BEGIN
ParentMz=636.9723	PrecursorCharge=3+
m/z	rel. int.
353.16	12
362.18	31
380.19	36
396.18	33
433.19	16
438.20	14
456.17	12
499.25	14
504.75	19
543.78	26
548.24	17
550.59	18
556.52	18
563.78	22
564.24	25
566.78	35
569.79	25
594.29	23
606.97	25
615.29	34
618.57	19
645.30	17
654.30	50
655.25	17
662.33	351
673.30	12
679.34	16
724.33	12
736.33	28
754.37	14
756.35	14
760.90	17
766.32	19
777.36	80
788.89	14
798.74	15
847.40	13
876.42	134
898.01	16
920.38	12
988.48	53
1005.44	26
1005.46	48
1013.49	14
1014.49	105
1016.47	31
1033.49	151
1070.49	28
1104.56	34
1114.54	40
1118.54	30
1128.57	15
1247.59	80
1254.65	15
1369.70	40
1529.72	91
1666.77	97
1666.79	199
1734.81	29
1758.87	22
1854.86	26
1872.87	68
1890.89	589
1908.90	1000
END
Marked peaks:
m/z 662.33: y5
m/z 777.36: y6
m/z 876.42: y7
m/z 1013.49: y8
m/z 563.78: y9(2+)
m/z 1254.65: y10
m/z 1369.70: y11
m/z 1529.72: y12
m/z 1666.77: y13
m/z 380.19: b3
m/z 655.25: b5
m/z 1033.49: b8
m/z 566.78: b9(2+)
m/z 1247.59: b10
m/z 1734.81: b14
m/z 548.24: y4-17
m/z 645.30: y5-17
m/z 756.35: y12-18(2+)
m/z 362.18: b3-18
m/z 766.32: b6-17
m/z 1016.47: b8-17
m/z 1114.54: b9-18
m/z 615.29: b10-18(2+)
m/z 1908.90: precursor
m/z 456.17: int(DPEN)
Top hit: ELHC[Carbamidomethyl]DKLHVDPENFR
Reliability: confident, 99%
Mods: carbamidomethylation on C4; Elemental formula: C82H125N25O26S; Mass error: +0.1 ppm; Matched intensity: 58%; Measured neutral mass: 1907.895 Da

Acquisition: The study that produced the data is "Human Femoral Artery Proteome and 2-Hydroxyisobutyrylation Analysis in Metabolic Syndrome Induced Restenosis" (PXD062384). Sample organism: Homo sapiens. Proteins were subjected to digestion with trypsin. These spectra were measured on timsTOF Pro. The peak lists were processed by MaxQuant, which moves fragments of known charge to their 1+ m/z.